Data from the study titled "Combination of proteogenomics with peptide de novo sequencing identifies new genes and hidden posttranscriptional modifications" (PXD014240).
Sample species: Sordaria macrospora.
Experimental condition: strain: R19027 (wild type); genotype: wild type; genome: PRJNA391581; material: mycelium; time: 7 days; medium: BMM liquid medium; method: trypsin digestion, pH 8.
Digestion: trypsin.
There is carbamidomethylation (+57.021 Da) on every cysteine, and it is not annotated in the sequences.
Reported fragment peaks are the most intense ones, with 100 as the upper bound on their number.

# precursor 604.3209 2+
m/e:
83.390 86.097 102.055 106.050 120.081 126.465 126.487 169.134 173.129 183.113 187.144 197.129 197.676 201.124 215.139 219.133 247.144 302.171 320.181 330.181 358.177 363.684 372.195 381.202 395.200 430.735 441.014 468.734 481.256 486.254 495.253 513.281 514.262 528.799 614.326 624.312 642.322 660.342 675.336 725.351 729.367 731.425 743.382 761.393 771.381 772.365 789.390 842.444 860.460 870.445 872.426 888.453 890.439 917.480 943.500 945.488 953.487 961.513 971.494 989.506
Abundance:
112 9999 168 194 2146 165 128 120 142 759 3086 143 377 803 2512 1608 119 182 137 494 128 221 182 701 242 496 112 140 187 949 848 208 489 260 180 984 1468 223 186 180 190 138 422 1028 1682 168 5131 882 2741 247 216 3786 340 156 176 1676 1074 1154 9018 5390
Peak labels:
| m/z | ion |
|---|---|
| 106.05 | y1 +S |
| 219.13 | y2 +I |
| 320.18 | y3 +T |
| 514.26 | b4 |
| 642.32 | b5 +Q |
| 789.39 | b6 +F |
| 395.20 | b6 2+ |
| 888.45 | b7 +V |
| 989.51 | b8 +T |
| 495.25 | b8 2+ |
| 201.12 | y2-H2O |
| 302.17 | y3-H2O |
| 624.31 | b5-H2O |
| 771.38 | b6-H2O |
| 772.37 | b6-NH3 |
| 870.45 | b7-H2O |
| 971.49 | b8-H2O |
| 486.25 | b8-H2O 2+ |
| 102.06 | a1 |
| 215.14 | a2 |
| 614.33 | a5 |
| 761.39 | a6 |
| 860.46 | a7 |
| 961.51 | a8 |
| 247.14 | int FV |
| 513.28 | int LRDQ |
| 86.10 | imm(L/I) |
| 120.08 | imm(F) |
Plausible peptides:
  ELRDQFVTIS [high]
Modified residues: none; Cleavages seen: 6 of 9; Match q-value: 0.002; Protein match: Argininosuccinate synthase (SMACR_05724, A0A8S9A3T6); Residues: 311-320; Termini: one end was not made by the enzyme; Order not fixed by the main ion series: E1-D4